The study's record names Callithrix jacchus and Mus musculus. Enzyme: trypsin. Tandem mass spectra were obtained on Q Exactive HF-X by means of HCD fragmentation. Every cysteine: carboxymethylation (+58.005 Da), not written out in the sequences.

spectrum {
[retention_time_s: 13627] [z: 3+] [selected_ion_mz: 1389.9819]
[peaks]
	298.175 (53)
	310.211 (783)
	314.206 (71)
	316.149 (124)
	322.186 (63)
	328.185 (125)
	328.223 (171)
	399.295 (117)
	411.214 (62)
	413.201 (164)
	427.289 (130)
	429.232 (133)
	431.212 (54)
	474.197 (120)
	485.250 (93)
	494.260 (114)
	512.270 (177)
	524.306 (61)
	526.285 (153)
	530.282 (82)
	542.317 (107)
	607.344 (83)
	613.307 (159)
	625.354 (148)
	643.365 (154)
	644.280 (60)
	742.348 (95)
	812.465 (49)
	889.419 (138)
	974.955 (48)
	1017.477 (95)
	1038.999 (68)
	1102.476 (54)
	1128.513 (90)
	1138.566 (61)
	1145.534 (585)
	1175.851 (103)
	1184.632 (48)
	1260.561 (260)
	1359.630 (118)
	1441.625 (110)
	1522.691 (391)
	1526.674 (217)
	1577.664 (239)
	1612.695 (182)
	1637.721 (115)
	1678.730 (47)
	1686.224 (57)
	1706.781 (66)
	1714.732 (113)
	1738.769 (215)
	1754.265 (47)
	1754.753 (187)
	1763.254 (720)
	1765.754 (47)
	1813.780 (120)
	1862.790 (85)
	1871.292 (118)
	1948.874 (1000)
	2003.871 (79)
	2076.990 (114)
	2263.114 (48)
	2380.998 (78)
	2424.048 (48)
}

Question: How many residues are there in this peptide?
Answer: The peptide has 35 residues.

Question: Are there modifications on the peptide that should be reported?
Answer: No, none to report.

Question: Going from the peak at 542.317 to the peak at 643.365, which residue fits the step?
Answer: The gap is 101.048, which matches threonine (T), residue mass 101.048.

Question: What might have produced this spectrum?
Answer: LTIVDTPGFGDAVNNTECWKPITDYVDQQFEQYFR
Estimated confidence: 0.99

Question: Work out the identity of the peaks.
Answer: 310.211 b3-H2O; 314.206 internal TIV; 316.149 internal VDT; 322.186 y2; 328.185 internal IVD; 328.223 b3; 399.295 a4; 413.201 internal VDTP; 427.289 b4; 429.232 internal TIVD; 474.197 internal PGFGD; 485.250 y3; 524.306 b5-H2O; 542.317 b5; 613.307 y4; 625.354 b6-H2O; 643.365 b6; 742.348 y5; 889.419 y6; 974.955 y15^2; 1017.477 y7; 1038.999 y16^2; 1128.513 y8-NH3; 1145.534 y8; 1260.561 y9; 1359.630 y10; 1441.625 y22^2; 1522.691 y11; 1526.674 y24^2; 1612.695 y26^2; 1637.721 y12; 1686.224 y27^2; 1714.732 y28^2; 1738.769 y13; 1754.265 y29-H2O^2; 1754.753 y29-NH3^2; 1813.780 y30^2; 1862.790 y31-NH3^2; 1871.292 y31^2; 1948.874 y15; 2076.990 y16

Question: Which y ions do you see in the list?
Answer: y2, y3, y4, y5, y6, y7, y8, y9, y10, y11, y12, y13, y15, y16, y22, y24, y26, y27, y28, y30 and y31.

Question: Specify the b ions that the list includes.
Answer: b3, b4, b5 and b6.